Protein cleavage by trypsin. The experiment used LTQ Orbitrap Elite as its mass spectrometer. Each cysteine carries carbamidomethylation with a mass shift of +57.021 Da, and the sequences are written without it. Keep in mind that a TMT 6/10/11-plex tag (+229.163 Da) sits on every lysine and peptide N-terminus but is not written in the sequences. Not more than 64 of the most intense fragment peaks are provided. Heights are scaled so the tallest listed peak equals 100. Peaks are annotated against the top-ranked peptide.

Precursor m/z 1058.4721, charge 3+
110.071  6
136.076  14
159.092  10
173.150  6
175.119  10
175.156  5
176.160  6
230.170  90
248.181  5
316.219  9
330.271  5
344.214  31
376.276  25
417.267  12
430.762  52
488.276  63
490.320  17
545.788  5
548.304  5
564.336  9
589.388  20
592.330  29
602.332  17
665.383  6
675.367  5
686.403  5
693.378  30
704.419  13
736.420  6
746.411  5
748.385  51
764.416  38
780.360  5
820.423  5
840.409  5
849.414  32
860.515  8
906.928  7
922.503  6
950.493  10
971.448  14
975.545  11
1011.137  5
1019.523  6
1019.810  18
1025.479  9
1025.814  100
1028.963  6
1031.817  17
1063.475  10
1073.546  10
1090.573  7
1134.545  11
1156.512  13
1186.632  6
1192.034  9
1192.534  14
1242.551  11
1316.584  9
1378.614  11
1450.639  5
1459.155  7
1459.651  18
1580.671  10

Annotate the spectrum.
[(1025.814, "p-H3PO4+++"), (230.170, "intact tag"), (488.276, "y6++"), (430.762, "y5++"), (748.385, "y10++"), (764.416, "b5"), (849.414, "y12++"), (344.214, "b1"), (693.378, "b4"), (592.330, "b3"), (376.276, "y1"), (589.388, "y3"), (602.332, "y8++"), (490.320, "y2"), (1192.534, "y18-H3PO4++ iso1"), (136.076, "Y immonium"), (971.448, "y14++"), (1156.512, "y17-H3PO4++"), (704.419, "y4"), (417.267, "a2"), (1242.551, "y19-H3PO4++"), (1378.614, "b10-H3PO4"), (975.545, "y6"), (1134.545, "b8-H3PO4"), (1073.546, "y7-NH3"), (1580.671, "b12-H3PO4"), (1063.475, "y16-H3PO4++"), (159.092, "W immonium"), (950.493, "b6"), (564.336, "a3"), (316.219, "a1"), (1192.034, "y18-H3PO4++"), (860.515, "y5"), (906.928, "y13++"), (1090.573, "y7"), (1028.963, "y15++"), (922.503, "a6"), (1019.523, "b7-H3PO4"), (665.383, "a4"), (1186.632, "y8-NH3"), (736.420, "a5"), (840.409, "y12-H2O++"), (746.411, "b5-H2O"), (675.367, "b4-H2O"), (686.403, "y4-H2O"), (545.788, "y7++")]

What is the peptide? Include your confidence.
NTFTAWS(ph)DEDSDYEIDDRDVNK, probability 99%

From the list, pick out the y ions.
y1, y2, y3, y4, y5, y6, y7, y8, y10, y12, y13, y14 and y15.